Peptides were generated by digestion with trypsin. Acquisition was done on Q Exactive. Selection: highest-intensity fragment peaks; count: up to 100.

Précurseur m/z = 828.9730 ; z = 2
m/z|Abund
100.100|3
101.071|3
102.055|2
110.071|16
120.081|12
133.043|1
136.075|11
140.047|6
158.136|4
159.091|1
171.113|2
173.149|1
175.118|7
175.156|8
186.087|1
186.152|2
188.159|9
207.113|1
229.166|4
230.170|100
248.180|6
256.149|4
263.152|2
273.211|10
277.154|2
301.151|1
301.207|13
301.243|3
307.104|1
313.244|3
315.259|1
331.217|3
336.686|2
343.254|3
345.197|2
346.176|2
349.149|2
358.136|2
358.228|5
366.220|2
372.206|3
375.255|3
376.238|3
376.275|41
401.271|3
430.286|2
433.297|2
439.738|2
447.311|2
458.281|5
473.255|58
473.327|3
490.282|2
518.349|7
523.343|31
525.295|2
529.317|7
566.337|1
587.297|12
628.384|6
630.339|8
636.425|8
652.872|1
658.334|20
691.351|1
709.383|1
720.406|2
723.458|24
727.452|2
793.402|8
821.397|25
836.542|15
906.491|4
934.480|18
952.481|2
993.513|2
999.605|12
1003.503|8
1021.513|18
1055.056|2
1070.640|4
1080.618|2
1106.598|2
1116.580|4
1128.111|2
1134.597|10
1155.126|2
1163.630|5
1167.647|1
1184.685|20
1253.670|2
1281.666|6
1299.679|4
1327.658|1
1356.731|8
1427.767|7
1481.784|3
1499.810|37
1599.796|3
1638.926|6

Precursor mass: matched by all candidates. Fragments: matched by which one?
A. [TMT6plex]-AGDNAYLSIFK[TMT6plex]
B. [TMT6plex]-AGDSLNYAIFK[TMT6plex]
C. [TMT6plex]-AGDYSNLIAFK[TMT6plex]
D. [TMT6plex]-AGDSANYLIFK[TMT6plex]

Option: A; peptide: [TMT6plex]-AGDNAYLSIFK[TMT6plex].

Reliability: 99%
Peak identities: 120.081 F immonium, 136.075 Y immonium, 186.087 internal NA, 230.170 intact tag, 273.211 a1+, 277.154 internal YL, 301.207 b1+, 349.149 internal NAY, 358.136 internal GDNA, 358.228 b2+, 376.275 y1+, 473.255 b3+, 523.343 y2+, 587.297 b4+, 630.339 a5+, 636.425 y3+, 658.334 b5+, 723.458 y4+, 793.402 a6+, 821.397 b6+, 836.542 y5+, 906.491 a7+, 934.480 b7+, 993.513 a8+, 999.605 y6+, 1003.503 b8-H2O+, 1021.513 b8+, 1070.640 y7+, 1106.598 a9+, 1116.580 b9-H2O+, 1134.597 b9+, 1184.685 y8+, 1253.670 a10+, 1281.666 b10+, 1356.731 y10+